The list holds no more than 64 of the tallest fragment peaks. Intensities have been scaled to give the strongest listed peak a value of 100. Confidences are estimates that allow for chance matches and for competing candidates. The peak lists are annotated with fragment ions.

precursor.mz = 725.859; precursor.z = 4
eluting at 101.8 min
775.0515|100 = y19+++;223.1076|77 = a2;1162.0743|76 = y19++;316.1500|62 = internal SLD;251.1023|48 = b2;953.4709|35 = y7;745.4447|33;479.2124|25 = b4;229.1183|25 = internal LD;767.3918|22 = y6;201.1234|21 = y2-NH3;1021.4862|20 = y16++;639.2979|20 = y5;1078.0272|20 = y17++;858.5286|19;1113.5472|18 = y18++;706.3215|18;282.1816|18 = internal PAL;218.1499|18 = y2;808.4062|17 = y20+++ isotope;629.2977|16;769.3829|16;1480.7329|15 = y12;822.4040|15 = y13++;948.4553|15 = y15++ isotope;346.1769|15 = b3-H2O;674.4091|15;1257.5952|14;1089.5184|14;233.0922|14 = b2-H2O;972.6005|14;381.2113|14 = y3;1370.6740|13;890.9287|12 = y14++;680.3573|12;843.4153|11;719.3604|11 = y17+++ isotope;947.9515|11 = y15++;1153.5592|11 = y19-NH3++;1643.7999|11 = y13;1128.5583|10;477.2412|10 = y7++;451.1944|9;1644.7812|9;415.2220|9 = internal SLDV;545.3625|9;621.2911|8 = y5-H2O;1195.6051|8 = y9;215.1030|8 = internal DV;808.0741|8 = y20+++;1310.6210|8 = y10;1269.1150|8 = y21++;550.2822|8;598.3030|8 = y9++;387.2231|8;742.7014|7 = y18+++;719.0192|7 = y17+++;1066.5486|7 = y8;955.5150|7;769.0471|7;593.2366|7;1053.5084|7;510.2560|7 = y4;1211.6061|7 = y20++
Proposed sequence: YSLDVPALFNHYGLDEIWKEEYAK, probability 0.99
Mods: none; Chemical formula: C137H194N30O40; Share of listed intensity explained: 76%; Bond coverage: 20 of 23; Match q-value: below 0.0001; Taxon: Paracoccus denitrificans; Stretches of unproven order: Y1-S2, G13-L14, A23-K24

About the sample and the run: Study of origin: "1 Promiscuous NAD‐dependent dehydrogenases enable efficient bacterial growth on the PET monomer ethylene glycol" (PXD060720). The specimen is from Paracoccus denitrificans SD1. Recorded for this sample: material: cells. The proteins had been digested by trypsin. MS2 spectra: HCD, acquired on Orbitrap Exploris 480.